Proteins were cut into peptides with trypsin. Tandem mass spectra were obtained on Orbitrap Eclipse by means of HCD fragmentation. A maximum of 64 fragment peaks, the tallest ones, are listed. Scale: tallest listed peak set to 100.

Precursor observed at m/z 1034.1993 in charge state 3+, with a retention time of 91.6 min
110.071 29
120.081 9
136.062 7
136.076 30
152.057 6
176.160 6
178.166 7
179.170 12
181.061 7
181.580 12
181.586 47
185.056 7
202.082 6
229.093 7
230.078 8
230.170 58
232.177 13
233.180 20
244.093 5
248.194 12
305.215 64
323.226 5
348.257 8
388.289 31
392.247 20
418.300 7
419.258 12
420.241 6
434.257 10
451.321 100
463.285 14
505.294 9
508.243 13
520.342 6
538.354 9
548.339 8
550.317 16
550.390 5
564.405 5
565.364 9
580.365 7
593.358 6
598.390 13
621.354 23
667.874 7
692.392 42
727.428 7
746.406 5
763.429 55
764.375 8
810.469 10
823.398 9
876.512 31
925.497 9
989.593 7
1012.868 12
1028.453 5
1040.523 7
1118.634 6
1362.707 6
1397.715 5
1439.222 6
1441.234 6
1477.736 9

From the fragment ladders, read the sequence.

The precursor's neutral mass is 3099.576 Da, given m/z 1034.1993 and charge 3+.

y ions: C-terminus first, starting mass water plus a proton (19.018):
y1 451.321: +432.303 = K(+304.21)
y2 598.390: +147.069 = F
y3 727.428: +129.038 = E
Mass difference, last y ion to MH+: 2373.16 = a stretch that the mass alone does not identify

Starting from a proton (1.007), the b series reads from the N-terminus:
b1 392.247: +391.240 = S with the terminal +304.21
b2 463.285: +71.038 = A
b3 550.317: +87.032 = S
b4 621.354: +71.037 = A
b5 692.392: +71.038 = A
b6 763.429: +71.037 = A
b7 876.512: +113.083 = L/I
b8 989.593: +113.081 = L/I
b9 1118.634: +129.041 = E
b11 1362.707: +244.073 = a gap that could be D + E, or M(+15.99) + P
b12 1477.736: +115.029 = D

The complement of y 727.428 lies 896.43 from b 1477.736: a stretch that the mass alone does not identify

Together the steps give [+304.2071]-SASAAALLE<244.073>D<896.43>EFK[+304.2071], with each open stretch written as its mass. L = Leu or Ile.

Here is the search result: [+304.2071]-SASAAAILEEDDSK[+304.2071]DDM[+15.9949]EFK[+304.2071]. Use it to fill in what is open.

Gap 244.073 -> ED (244.070)
Gap 896.43 -> SK[+304.2071]DDM[+15.9949] (896.423)
The peptide's calculated mass is 3099.574 Da.

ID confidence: firm, 99%
Annotation: [(451.321, "y1 +K[+304.2071]"), (598.390, "y2 +F"), (727.428, "y3 +E"), (392.247, "b1 +[+304.2071]-S"), (463.285, "b2 +A"), (550.317, "b3 +S"), (621.354, "b4 +A"), (692.392, "b5 +A"), (763.429, "b6 +A"), (876.512, "b7 +I"), (989.593, "b8 +L"), (1118.634, "b9 +E"), (1362.707, "b11 +ED"), (1477.736, "b12 +D"), (810.469, "y4-CH4SO"), (925.497, "y5-CH4SO"), (1040.523, "y6-CH4SO"), (593.358, "a4"), (1012.868, "precursor-CH4SO+++"), (120.081, "immonium F"), (305.215, "cleaved tag")]